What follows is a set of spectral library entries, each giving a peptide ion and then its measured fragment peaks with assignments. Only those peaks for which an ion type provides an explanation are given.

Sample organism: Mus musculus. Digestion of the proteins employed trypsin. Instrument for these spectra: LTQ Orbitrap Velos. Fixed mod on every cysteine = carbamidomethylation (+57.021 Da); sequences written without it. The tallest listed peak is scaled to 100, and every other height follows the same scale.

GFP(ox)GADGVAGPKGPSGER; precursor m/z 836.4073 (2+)
120.081 2 Imm-F
171.077 7 internal P(ox)G
175.119 7 y1
177.102 10 a2
205.097 2 b2
242.114 8 internal P(ox)GA
357.141 17 internal P(ox)GAD
414.163 4 internal P(ox)GADG
418.208 3 a5
431.185 3 y4-NH3
446.202 2 b5
478.254 3 y10^2
527.787 2 y11^2
545.267 4 y5
556.298 17 y12^2
602.289 12 y6
613.812 4 y13^2
649.329 4 y14^2
677.840 2 y15^2
689.323 2 a8
717.316 2 b8
725.356 6 y16-H2O^2
725.854 7 y16-NH3^2
730.392 2 y7
734.363 100 y16^2
788.354 2 b9
807.895 2 y17^2
808.399 3 y17^2 isotope
827.440 12 y8
866.439 2 y9-H2O
884.458 27 y9
955.496 33 y10
1054.566 3 y11
1111.588 14 y12
1226.615 9 y13
1354.672 6 y15
1467.716 8 y16
Est. probability: 90%

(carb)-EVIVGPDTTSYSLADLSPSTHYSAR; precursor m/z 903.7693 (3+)
127.087 12 internal GP-CO
136.076 9 Imm-Y
145.062 7 a1
155.082 9 internal GP
173.056 44 b1
175.119 7 y1
213.088 5 internal PD
244.130 8 a2
272.125 100 b2
314.135 6 internal PDT
333.188 5 y3
357.215 7 a3
385.208 50 b3
484.277 12 b4
496.252 9 y4
633.315 6 y5
918.442 39 y8
1005.477 32 y9
1085.000 9 y20^2
1113.520 24 y21^2
1118.561 20 y10
1154.551 7 y22-NH3^2
1163.043 5 y22^2
1163.550 9 y22^2 isotope
1233.592 26 y11
1304.622 26 y12
1417.712 13 y13
1504.736 19 y14
1667.807 6 y15
Est. probability: 90%